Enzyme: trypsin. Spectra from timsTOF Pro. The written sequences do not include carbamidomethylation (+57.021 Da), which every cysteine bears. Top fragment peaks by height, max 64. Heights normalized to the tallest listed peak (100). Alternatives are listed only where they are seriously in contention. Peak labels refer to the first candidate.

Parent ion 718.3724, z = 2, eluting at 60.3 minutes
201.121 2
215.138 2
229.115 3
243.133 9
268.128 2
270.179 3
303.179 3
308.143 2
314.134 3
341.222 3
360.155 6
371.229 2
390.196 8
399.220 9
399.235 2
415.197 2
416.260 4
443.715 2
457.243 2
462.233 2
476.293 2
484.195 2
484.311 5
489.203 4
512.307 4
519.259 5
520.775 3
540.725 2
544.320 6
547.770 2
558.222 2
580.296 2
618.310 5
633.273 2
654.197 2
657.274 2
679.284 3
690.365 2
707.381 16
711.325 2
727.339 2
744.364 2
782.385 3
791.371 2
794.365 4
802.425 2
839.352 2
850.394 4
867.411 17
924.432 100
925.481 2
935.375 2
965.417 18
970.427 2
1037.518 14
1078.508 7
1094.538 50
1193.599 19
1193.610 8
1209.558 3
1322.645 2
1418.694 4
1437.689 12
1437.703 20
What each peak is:
- 303.179: y2
- 416.260: y3
- 544.320: y4
- 707.381: y5
- 867.411: y6
- 924.432: y7
- 1037.518: y8
- 519.259: y8++
- 1094.538: y9
- 547.770: y9++
- 1193.610: y10
- 1322.645: y11
- 243.133: b2
- 399.220: b4
- 512.307: b5
- 399.235: y3-NH3
- 850.394: y6-NH3
- 215.138: a2
- 371.229: a4
- 484.311: a5
- 201.121: internal EV-CO
- 229.115: internal EV
- 270.179: internal VGI
Putative IDs:
#1 LEVGIGCYQLQR: near certain
Theoretical neutral mass: 1434.7289 Da | Precursor error: +0.9 ppm | Explained intensity: 61% | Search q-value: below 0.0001 | Stretches of unproven order: Q11-R12